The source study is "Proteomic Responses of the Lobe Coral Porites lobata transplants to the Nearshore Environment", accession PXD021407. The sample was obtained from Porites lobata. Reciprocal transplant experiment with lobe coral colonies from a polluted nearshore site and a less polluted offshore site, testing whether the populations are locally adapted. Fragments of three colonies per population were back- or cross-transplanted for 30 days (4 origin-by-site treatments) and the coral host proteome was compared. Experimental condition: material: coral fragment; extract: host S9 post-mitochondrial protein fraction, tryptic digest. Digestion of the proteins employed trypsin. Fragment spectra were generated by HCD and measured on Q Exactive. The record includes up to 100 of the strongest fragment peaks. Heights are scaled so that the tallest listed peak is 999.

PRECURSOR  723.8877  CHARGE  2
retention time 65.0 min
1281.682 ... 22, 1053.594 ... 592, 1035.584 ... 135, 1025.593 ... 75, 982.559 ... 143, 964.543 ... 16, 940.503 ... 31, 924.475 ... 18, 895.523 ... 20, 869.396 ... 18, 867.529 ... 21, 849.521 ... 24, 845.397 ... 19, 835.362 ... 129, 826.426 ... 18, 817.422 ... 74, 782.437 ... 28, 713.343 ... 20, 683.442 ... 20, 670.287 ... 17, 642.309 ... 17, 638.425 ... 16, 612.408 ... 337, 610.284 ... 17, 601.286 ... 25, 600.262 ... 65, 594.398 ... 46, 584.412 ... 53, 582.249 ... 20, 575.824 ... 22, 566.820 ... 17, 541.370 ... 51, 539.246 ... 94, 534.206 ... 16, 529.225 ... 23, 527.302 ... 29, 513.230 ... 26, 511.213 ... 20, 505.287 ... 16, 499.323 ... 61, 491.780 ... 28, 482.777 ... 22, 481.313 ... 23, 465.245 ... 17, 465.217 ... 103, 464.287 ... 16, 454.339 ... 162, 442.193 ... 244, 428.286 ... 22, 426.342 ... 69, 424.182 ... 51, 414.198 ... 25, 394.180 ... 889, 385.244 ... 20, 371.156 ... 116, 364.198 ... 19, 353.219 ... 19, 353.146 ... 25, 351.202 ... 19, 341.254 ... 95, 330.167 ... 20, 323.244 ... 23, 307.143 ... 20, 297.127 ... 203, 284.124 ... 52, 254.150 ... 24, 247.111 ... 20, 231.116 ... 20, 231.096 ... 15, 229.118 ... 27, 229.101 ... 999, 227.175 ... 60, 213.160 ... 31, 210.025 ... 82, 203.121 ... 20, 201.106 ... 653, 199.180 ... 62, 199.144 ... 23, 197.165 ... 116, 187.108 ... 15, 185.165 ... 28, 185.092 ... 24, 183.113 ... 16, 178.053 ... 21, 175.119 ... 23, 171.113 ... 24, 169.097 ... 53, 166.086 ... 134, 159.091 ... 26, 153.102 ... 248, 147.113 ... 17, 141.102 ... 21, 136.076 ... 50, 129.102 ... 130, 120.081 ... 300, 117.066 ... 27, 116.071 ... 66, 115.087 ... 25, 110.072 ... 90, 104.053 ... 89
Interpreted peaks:
166.086	y1
297.127	y2
394.180	y3
465.217	y4
835.362	y8
341.254	b3
454.339	b4
541.370	b5
612.408	b6
867.529	b9
982.559	b10
491.780	b10++
1053.594	b11
527.302	b11++
575.824	b12++
1281.682	b13
323.244	b3-H2O
594.398	b6-H2O
849.521	b9-H2O
964.543	b10-H2O
482.777	b10-H2O++
1035.584	b11-H2O
566.820	b12-H2O++
426.342	a4
584.412	a6
1025.593	a11
141.102	int AP-CO
169.097	int AP
185.092	int PS
185.165	int VI-CO
199.180	int II-CO
201.106	int PM-CO
213.160	int VI
227.175	int II
229.101	int PM
284.124	int DAP
371.156	int PSAD
385.244	int IISA
442.193	int PSADA
539.246	int PSADAP
104.053	immonium M
120.081	immonium F
Proposed sequence: KVIISAPSADAPMF
Assignment confidence: almost certain, 99%
PTMs: none
Formula: C66H107N15O19S
Precursor mass error: +1.4 ppm
Share of listed intensity explained: 76%
From protein: Glyceraldehyde-3-phosphate dehydrogenase (PLOB_00039799, A0ABN8N263)
Location: 167-180
Organism: Porites lobata
Measured neutral mass: 1445.761 Da
Order not fixed by the main ion series: K1-I3, P7-A9